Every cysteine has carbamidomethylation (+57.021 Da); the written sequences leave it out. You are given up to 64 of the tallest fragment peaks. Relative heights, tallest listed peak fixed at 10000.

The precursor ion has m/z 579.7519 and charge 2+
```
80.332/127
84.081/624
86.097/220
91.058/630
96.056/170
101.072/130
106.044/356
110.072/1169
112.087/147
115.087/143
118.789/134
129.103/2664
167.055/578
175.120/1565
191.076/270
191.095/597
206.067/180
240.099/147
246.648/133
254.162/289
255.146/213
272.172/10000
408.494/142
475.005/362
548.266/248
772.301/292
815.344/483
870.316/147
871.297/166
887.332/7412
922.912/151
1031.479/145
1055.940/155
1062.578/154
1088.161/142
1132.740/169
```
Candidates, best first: {"CGGERPDDPR": "good, 90%"}
PTMs: only the fixed ones
Calculated mass: 1157.4884 Da
Share of listed intensity explained: 65%
From protein: Betaine aldehyde dehydrogenase (gbsA1, A0ABY3YVS5)
Protein positions: 384-393
Organism: Streptomyces rimosus
Residues whose order the peaks leave open: C1-D7
Marked peaks:
112.087,imm(R-17)
175.120,y1
254.162,y2-18
255.146,y2-17
272.172,y2
772.301,b7
870.316,b8-17
887.332,b8

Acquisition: The specimen is from Streptomyces rimosus subsp. rimosus. Conditions of this sample: material: cells. The digestion used trypsin. Instrument = Q Exactive HF. Note that fragments of known charge are reported as if singly charged.